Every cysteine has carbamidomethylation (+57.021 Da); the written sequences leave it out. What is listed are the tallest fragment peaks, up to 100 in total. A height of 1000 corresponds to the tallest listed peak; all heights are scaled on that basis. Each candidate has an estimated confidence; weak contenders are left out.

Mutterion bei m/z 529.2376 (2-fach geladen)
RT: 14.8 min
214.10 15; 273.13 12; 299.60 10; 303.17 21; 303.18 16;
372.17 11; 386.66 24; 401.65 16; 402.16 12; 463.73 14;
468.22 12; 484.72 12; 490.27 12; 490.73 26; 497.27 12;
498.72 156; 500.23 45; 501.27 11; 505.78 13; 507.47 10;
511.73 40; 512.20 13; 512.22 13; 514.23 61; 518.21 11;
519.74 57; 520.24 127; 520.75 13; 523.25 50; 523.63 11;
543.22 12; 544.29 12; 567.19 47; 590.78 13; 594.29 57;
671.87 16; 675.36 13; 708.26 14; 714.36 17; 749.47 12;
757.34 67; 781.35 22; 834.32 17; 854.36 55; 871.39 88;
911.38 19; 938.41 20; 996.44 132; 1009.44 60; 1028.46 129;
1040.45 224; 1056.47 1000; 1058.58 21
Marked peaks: 273.13 (a2), 518.21 (b4-NH3), 520.24 (p-H2O(2+)), 523.25 (y4), 594.29 (y5), 757.34 (y6), 854.36 (y7-NH3), 871.39 (y7), 911.38 (b7)
Rank 1: WNYANFDK
Match probability: 0.99
Mods: none; Elemental formula: C50H64N12O14; Theoretical neutral mass: 1056.4665 Da; Error: -5.5 ppm; Cleavages seen: 5 of 7; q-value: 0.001; From protein: Coagulation factor 5/8 type domain protein (Amuc_0803, B2UQA1); Position in protein: 416-423

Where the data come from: Biological source: Akkermansia muciniphila ATCC BAA-835. Peptides were produced with trypsin as the protease. MS instrument: timsTOF Pro.